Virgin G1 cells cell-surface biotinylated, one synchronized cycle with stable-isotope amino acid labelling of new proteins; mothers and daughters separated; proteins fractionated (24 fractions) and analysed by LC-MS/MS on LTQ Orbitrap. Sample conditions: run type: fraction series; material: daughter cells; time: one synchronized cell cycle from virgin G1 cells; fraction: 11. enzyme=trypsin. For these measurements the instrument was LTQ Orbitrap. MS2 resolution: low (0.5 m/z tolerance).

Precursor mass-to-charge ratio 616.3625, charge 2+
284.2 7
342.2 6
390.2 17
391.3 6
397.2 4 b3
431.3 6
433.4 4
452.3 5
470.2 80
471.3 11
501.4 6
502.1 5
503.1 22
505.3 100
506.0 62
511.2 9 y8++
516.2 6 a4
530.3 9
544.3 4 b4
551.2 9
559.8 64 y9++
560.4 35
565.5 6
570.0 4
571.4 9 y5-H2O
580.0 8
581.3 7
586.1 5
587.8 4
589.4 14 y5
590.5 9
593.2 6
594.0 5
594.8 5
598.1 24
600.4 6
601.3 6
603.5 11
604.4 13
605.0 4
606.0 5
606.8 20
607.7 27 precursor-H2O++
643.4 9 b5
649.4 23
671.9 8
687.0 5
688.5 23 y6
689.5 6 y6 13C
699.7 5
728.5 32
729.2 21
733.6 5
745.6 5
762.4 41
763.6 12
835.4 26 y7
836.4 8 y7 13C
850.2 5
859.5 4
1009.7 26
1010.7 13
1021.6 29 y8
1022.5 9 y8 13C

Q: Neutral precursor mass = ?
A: Applying (m/z − 1.00728) × 2 yields 1230.710 Da.

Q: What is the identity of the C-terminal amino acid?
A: Lysine, K.

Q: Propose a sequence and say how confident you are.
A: IPWFVLPPEK(+6.02) - 99%

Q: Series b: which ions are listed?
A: b3, b4 and b5.